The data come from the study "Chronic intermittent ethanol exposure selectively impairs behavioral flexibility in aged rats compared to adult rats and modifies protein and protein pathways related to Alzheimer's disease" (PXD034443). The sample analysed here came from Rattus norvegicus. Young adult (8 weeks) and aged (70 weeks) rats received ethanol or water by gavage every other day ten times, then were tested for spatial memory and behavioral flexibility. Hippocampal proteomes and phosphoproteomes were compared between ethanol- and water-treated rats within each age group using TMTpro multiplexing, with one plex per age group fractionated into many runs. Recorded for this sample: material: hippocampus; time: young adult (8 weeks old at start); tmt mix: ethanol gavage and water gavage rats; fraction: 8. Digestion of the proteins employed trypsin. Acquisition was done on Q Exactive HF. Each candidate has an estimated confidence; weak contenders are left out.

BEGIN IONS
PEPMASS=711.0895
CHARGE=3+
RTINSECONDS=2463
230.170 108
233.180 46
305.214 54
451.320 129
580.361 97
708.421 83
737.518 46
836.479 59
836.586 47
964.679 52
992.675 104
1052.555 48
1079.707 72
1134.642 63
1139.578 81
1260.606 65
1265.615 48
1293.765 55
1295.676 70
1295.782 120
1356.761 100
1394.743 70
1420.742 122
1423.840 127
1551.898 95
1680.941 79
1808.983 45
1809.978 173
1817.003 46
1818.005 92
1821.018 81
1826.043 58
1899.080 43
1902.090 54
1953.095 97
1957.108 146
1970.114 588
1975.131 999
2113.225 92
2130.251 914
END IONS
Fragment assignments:
451.320  y1 +K(tmtpro)
580.361  y2 +E
708.421  y3 +Q
836.479  y4 +Q
1052.555  y6 +SE
1139.578  y7 +S
1295.676  y9 +GV
1394.743  y10 +V
737.518  b1 +(tmtpro)-K(tmtpro)
836.586  b2 +V
992.675  b4 +GV
1079.707  b5 +S
1295.782  b7 +SE
1423.840  b8 +Q
1551.898  b9 +Q
1680.941  b10 +E
964.679  a4
305.214  whole tag
Suggested sequence: (tmtpro)-K(tmtpro)VGVSSEQQEK(tmtpro)
Match probability: 99%
Chemical formula: C74[13C]21H162N18[15N]6O29 | Monoisotopic mass: 2130.2466 Da | Precursor error: +0.0 ppm | Matched intensity: 26% | Observed mass: 2130.247 Da